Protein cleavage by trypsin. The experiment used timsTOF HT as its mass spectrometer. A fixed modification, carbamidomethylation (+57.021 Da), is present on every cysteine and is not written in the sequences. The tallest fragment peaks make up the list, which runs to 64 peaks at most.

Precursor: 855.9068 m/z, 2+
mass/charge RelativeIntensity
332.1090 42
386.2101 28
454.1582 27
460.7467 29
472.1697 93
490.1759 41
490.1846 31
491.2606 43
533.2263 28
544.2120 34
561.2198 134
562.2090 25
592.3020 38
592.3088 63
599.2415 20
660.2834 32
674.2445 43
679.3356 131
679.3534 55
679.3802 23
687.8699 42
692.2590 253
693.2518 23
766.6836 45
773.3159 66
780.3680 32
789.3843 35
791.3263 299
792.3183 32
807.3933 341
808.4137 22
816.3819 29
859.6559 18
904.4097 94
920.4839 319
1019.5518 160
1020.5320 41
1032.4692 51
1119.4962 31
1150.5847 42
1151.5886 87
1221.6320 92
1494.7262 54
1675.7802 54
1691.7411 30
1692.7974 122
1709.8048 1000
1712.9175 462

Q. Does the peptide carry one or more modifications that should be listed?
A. No, nothing to report.

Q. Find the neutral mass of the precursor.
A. That works out to 1709.799 Da: (m/z − 1.00728) × 2.

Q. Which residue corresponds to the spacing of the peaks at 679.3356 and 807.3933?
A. The two peaks differ by 128.0577; this matches glutamine (Q), residue mass 128.0586.

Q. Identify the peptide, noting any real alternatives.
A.
- SEDSAAMVIQSTSGATR | 99%

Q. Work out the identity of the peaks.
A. [(332.1090, "b3+"), (386.2101, "y4-H2O+"), (460.7467, "y9++"), (472.1697, "b5-H2O+"), (490.1759, "b5+"), (491.2606, "y5+"), (561.2198, "b6+"), (592.3020, "y6+"), (674.2445, "b7-H2O+"), (679.3356, "y7+"), (692.2590, "b7+"), (773.3159, "b8-H2O+"), (789.3843, "y8-H2O+"), (791.3263, "b8+"), (807.3933, "y8+"), (904.4097, "b9+"), (920.4839, "y9+"), (1019.5518, "y10+"), (1032.4692, "b10+"), (1119.4962, "b11+"), (1150.5847, "y11+"), (1221.6320, "y12+"), (1494.7262, "y15+")]

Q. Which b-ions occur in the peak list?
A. b3, b5, b6, b7, b8, b9, b10 and b11.